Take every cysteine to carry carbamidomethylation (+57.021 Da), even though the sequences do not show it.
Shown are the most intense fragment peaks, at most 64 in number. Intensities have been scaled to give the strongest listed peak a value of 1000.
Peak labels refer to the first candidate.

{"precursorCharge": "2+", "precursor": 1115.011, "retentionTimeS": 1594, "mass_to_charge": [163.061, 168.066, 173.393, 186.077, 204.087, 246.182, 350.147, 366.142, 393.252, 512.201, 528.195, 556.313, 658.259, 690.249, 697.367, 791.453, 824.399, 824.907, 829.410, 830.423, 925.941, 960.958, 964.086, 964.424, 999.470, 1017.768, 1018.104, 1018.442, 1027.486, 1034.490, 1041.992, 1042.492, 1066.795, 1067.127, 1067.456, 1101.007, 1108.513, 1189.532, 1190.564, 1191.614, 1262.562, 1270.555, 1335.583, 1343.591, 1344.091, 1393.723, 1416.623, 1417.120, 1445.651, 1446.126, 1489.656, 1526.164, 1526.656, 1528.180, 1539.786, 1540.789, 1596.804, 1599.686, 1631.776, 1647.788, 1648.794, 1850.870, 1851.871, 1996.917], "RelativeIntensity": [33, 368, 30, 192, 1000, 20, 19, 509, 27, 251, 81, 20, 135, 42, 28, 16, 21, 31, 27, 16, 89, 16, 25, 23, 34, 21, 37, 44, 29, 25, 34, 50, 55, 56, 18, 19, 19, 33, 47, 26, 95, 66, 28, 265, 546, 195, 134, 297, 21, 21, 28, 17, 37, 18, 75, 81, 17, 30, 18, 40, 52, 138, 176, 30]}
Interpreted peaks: none
Possible sequences: no peptide assigned
Measured neutral mass: 2228.007 Da

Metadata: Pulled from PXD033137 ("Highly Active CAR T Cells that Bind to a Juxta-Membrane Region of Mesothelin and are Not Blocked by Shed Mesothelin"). The material is from Homo sapiens. Conditions of this sample: extract: anti-MSLN affinity-purified shed MSLN, trypsin digest; fraction: fraction 3. The peptides come from proteins digested with trypsin. Instrument: Orbitrap Fusion.